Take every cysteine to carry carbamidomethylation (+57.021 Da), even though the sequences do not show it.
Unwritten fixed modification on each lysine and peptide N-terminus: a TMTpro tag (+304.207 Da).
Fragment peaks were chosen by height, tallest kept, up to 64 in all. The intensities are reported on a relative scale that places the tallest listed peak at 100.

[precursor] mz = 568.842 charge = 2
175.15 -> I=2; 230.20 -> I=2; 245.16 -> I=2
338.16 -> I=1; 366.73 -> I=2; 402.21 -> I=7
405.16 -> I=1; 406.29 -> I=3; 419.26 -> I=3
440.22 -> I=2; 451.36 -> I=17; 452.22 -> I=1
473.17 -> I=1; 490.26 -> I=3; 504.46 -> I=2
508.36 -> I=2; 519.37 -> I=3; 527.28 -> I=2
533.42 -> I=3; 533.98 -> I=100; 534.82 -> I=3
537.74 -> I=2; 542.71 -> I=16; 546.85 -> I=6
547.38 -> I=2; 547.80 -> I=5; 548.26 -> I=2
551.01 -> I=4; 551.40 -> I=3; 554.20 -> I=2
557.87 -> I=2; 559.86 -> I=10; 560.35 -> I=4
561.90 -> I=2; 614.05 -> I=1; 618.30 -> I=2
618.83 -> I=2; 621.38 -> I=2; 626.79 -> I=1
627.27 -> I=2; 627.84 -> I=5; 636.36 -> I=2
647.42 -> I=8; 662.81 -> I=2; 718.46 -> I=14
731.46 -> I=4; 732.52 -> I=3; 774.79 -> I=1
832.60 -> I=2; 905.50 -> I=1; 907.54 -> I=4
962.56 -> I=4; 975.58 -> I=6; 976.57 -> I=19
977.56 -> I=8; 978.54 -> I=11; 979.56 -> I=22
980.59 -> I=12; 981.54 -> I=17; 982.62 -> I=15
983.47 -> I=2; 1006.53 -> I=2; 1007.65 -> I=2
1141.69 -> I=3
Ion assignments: y1 at 175.15 | y3 at 419.26 | y4 at 490.26 | y6 at 731.46 | b1 at 406.29 | b2 at 519.37 | b3 at 647.42 | b4 at 718.46 | b6 at 962.56 | y3-NH3 at 402.21 | precursor-H2O 2+ at 559.86
Best hit: TLQAPFR (confidence 0.90)
Molecular formula: C46[13C]7H86N12[15N]2O13; Calculated mass: 1135.6674 Da; Backbone bonds with an ion: 5 of 6; Taxon: Streptomyces formicae; Observed mass: 1135.669 Da

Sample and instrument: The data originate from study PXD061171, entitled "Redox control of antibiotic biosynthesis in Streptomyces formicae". Taxon: Streptomyces formicae. Sample details: material: whole-cell biomass; medium: SFM agar; time: 5 days growth. The proteins were cleaved with trypsin. The peptide ions were fragmented by CID; the mass spectrometer was Orbitrap Eclipse. MS2 resolution: low (0.5 m/z tolerance).